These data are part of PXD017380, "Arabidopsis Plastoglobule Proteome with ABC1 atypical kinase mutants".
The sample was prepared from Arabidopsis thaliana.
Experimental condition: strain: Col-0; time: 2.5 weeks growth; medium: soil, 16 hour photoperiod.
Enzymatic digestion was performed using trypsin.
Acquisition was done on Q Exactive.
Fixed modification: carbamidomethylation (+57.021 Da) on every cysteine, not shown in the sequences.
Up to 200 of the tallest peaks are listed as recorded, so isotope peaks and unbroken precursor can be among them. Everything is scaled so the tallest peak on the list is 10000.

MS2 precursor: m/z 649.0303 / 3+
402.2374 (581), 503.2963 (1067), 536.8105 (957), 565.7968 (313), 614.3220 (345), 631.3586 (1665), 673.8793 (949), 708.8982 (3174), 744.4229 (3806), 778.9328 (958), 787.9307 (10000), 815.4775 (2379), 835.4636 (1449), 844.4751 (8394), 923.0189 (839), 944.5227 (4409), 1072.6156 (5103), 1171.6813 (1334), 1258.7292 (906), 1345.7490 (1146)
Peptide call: TGVLSAASSVKEALQTAGVR
Confidence in the match: high, 99%
Runners-up: none in contention
Modified residues: none; Elemental formula: C82H145N25O29; Calculated monoisotopic mass: 1944.0640 Da; Precursor error: +2.6 ppm; Share of listed intensity explained: 96%; Backbone bonds with an ion: 12 of 19; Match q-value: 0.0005; Order not fixed by the main ion series: T1-V3, A13-L14, T16-R20
Assigned peaks: y5 at 503.2963; y6 +Q at 631.3586; y8 +AL at 815.4775; y9 +E at 944.5227; y10 +K at 1072.6156; y10 2+ at 536.8105; y11 +V at 1171.6813; y12 +S at 1258.7292; y13 +S at 1345.7490; y14 2+ +A at 708.8982; y15 2+ +A at 744.4229; y16 2+ +S at 787.9307; y17 2+ +L at 844.4751; y6-NH3 at 614.3220; y16-H2O 2+ at 778.9328; y17-H2O 2+ at 835.4636; internal-SSVK at 402.2374